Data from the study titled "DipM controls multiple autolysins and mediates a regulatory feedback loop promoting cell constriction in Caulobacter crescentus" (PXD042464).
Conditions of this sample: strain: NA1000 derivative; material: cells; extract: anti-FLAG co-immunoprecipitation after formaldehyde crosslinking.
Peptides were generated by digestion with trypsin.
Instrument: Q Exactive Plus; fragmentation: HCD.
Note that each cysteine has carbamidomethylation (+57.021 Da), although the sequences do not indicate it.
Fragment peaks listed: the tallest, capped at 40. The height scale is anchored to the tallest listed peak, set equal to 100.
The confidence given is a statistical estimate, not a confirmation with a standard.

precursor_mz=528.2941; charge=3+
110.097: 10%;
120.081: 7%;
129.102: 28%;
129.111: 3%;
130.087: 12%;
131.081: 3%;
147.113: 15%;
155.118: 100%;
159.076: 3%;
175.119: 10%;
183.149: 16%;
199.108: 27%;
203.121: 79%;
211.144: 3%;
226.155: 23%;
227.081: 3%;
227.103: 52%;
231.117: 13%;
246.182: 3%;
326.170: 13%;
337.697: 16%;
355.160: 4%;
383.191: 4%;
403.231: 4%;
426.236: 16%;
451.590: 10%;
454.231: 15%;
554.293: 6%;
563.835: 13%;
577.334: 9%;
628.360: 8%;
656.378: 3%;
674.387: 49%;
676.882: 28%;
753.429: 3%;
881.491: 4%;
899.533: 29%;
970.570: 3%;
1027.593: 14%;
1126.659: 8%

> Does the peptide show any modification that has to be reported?
Negative.

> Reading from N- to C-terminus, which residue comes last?
K (lysine).

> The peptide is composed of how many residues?
15 amino acid residues.

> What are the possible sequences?
- VMPEVGAPKPPSFVK, near certain

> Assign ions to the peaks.
147.113: y(1), 246.182: y(2), 577.334: y(5), 674.387: y(6), 337.697: y(6)++, 899.533: y(8), 970.570: y(9), 1027.593: y(10), 1126.659: y(11), 563.835: y(11)++, 628.360: y(12)++, 676.882: y(13)++, 451.590: y(13)+++, 231.117: b(2), 129.102: y(1)-H2O, 130.087: y(1)-NH3, 656.378: y(6)-H2O, 203.121: a(2), 199.108: int(PE-CO), 226.155: int(PK), 227.103: int(PE), 326.170: int(PEV), 383.191: int(PEVG), 454.231: int(PEVGA), 120.081: imm(F)